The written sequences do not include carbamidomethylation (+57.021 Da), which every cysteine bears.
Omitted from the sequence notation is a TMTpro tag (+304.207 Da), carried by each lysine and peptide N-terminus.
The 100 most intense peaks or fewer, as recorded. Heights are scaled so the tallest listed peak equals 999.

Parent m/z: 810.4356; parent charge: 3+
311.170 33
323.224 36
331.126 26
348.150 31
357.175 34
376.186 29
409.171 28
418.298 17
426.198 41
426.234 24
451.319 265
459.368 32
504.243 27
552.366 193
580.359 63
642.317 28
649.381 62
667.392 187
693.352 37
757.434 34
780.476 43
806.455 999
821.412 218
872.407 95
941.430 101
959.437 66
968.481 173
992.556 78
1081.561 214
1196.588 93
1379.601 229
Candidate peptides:
  DCLQFIDQLSVPEEK - 99%
Molecular formula: C95[13C]14H175N21[15N]4O34S; Calculated mass: 2428.2805 Da; Precursor error: +1.8 ppm; From protein: TBC1 domain family member 23 (TBC1D23, Q9NUY8); Position in protein: 85-99; Residues whose order the peaks leave open: D1-L3, Q8-L9, S10-V11, P12-E13
Peaks accounted for: 357.175 IDQ internal, 376.186 FID internal, 451.319 y1, 504.243 QFID internal, 580.359 y2, 693.352 b3, 806.455 y4, 821.412 b4, 968.481 b5, 992.556 y6, 1081.561 b6, 1196.588 b7

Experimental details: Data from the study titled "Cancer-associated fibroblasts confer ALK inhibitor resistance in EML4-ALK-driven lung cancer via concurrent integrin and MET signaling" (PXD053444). Sample source (organism): Homo sapiens. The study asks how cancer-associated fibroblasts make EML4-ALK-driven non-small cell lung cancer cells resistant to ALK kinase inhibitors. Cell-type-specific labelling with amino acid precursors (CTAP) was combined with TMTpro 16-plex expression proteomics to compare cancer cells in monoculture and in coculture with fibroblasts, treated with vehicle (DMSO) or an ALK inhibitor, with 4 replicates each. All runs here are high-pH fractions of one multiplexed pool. Sample conditions: run type: fraction series; extract: whole proteome (no phospho-enrichment); tmt channels: vehicle (DMSO) or ALK inhibitor (AL1), monoculture or coculture with fibroblasts, 4 replicates each; fraction: 13. The protease used was trypsin. Measurements were performed with Q Exactive as the instrument.